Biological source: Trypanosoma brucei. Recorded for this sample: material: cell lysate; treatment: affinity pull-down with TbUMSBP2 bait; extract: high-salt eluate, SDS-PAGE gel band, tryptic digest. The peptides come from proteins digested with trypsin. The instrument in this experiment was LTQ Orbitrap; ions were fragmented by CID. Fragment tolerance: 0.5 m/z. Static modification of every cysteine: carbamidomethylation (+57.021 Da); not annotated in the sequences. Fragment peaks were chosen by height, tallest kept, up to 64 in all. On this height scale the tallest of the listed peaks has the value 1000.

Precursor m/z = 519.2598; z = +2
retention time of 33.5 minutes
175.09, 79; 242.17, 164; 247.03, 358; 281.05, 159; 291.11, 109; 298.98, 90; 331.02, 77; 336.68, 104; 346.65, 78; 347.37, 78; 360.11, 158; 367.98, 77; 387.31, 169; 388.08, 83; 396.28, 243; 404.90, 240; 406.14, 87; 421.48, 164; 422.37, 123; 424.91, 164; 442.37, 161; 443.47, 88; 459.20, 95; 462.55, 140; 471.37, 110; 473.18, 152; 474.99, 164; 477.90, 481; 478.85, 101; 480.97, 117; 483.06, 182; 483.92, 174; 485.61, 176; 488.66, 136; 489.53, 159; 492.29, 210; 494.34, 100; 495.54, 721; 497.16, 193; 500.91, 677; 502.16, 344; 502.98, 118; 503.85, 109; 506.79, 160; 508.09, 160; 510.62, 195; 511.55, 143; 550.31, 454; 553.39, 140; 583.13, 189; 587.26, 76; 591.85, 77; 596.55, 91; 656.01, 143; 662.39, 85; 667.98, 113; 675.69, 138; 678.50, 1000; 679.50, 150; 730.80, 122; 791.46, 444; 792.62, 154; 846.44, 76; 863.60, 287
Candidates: {"DMIQEFVR": "98%"}
Elemental formula: C45H72N12O14S | Calculated monoisotopic mass: 1036.5012 Da | Precursor mass error: +3.7 ppm | Share of listed intensity explained: 30% | Cleavages seen: 5 of 7 | Protein match: Mitochondrial processing peptide beta subunit, putative (Tb09.160.3110, Q38F91) | Position in protein: 202-209 | Organism: Trypanosoma brucei | Order not shown by the fragments: D1-M2, F6-V7
Identified fragments:
678.50  y5
550.31  y4
791.46  y6
247.03  b2
863.60  b7
510.62  precursor-H2O^2+
421.48  y3
360.11  b3
792.62  y6 isotope
679.50  y5 isotope
175.09  y1
331.02  y5-H2O^2+
846.44  b7-NH3